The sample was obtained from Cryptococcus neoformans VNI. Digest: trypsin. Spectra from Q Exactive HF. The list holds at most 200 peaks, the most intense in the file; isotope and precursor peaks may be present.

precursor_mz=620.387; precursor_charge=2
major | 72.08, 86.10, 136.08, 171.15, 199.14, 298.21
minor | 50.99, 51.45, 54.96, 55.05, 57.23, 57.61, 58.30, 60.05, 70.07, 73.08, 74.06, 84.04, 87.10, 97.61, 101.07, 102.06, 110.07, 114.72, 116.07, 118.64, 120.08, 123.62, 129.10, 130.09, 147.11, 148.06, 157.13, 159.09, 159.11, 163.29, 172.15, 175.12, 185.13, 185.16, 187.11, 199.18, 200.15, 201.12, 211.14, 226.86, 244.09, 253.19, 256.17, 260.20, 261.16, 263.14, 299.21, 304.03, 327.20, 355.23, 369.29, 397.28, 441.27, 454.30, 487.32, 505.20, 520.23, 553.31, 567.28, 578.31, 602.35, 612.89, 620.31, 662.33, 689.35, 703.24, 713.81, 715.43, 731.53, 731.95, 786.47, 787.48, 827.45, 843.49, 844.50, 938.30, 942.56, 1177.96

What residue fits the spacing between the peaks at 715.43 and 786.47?
The gap is 71.04, which matches alanine (A), residue mass 71.04.

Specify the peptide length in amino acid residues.
12 amino acid residues.

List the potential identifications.
VVVVGALDNLLK (confident, 99%)

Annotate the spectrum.
- 72.08: immonium V
- 73.08: immonium V M+1
- 86.10: immonium L/I
- 87.10: immonium L/I M+1
- 129.10: y1-H2O
- 130.09: y1-NH3
- 147.11: y1
- 157.13: int(AL-CO)
- 171.15: a2
- 172.15: a2 M+1
- 185.13: int(AL)
- 199.14: b2
- 200.15: b2 M+1
- 256.17: int(VVG)
- 260.20: y2
- 298.21: b3
- 299.21: b3 M+1
- 327.20: int(VVGA)
- 355.23: int(VVVG)
- 369.29: a4
- 397.28: b4
- 454.30: b5
- 487.32: y4
- 602.35: y5
- 715.43: y6
- 786.47: y7
- 787.48: y7 M+1
- 843.49: y8
- 844.50: y8 M+1
- 942.56: y9